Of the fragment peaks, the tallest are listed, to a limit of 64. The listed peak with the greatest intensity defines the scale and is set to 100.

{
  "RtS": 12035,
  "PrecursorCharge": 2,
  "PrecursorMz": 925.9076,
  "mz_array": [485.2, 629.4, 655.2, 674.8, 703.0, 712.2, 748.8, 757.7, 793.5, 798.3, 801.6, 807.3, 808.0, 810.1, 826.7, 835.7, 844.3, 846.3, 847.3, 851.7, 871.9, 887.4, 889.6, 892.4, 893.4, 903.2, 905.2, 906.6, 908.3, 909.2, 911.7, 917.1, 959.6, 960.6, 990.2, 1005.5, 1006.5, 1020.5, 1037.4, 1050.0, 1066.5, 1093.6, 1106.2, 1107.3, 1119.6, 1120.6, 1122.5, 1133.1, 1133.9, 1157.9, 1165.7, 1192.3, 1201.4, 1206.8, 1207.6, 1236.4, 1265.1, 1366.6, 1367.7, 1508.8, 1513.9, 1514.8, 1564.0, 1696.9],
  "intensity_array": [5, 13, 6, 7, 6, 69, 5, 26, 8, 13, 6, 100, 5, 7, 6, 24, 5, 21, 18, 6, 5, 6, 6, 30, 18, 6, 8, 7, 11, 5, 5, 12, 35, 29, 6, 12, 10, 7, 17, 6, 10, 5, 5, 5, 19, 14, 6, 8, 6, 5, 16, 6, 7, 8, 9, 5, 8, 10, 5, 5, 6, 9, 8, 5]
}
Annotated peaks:
y7: 892.4
y8: 1005.5
b6: 846.3
b7: 959.6
b8: 1119.6
b10: 1366.6
p-H2O 2+: 917.1
y7 13C: 893.4
b8 13C: 1120.6
b10 13C: 1367.7
Peptide matches:
  [+229.1629]-DTGDEVIC[+57.0215]SC[+57.0215]FVGY	85%
Calculated mass: 1849.8065 Da
Error: -3.2 ppm
Share of listed intensity explained: 22%
Species: Rattus norvegicus

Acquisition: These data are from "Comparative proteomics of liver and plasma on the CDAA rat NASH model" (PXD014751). organism=Rattus norvegicus. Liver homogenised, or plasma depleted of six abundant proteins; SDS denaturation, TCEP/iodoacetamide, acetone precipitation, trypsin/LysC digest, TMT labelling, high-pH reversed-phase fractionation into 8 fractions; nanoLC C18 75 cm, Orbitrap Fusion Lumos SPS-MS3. Experimental condition: strain: Han Wistar (RjHan:WI); time: 12 weeks on diet; diet: CDAA and CSAA animals mixed in one TMT plex. Proteins were digested with trypsin. The fragmentation method was CID, and the measurements were made on Orbitrap Fusion Lumos. Fragment tolerance: 0.5 m/z.